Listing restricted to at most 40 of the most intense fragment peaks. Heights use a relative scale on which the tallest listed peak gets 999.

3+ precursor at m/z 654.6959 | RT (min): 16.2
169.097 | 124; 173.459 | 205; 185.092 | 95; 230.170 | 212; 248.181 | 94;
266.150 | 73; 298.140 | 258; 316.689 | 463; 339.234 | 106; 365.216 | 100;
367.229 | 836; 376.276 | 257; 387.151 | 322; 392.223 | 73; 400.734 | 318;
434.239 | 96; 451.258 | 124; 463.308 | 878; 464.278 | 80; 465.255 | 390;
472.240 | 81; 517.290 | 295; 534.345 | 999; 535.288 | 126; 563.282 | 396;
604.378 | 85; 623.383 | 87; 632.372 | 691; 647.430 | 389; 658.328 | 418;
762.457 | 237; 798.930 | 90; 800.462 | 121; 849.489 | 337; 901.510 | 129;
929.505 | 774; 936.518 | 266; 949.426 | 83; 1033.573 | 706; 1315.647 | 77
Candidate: [TMT6plex]-HPPAPAEPSSDLASK[TMT6plex]
Probability correct: 0.99
Bond coverage: 13 of 14; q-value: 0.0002; Protein: Ribosome-binding protein 1 (RRBP1, Q9P2E9); Order not shown by the fragments: P3-A4
Interpreted peaks: 534.345 y3+, 463.308 y2+, 367.229 b1+, 929.505 b7+, 1033.573 y8+, 632.372 b4+, 316.689 b4++, 658.328 b11++, 563.282 internal PPAPAE, 465.255 b7++, 647.430 y4+, 849.489 y6+, 387.151 internal PSSD, 400.734 b6++, 517.290 y8++, 936.518 y7+, 298.140 internal PAE, 376.276 y1+, 762.457 y5+, 230.170 cleaved tag, 901.510 a7+, 169.097 internal PA, 800.462 b6+, 339.234 a1+, 365.216 b5++, 434.239 internal PPAPA, 185.092 internal PS, 604.378 a4+, 464.278 b2+, 1315.647 b11+, 266.150 internal PPA

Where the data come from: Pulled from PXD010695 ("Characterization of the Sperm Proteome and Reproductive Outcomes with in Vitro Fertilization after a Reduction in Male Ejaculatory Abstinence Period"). The sample analysed here came from Homo sapiens. Recorded for this sample: material: sperm from semen; clinical group: normal. Proteolysis was carried out with trypsin. Mass spectrometer Orbitrap Fusion, fragmentation HCD.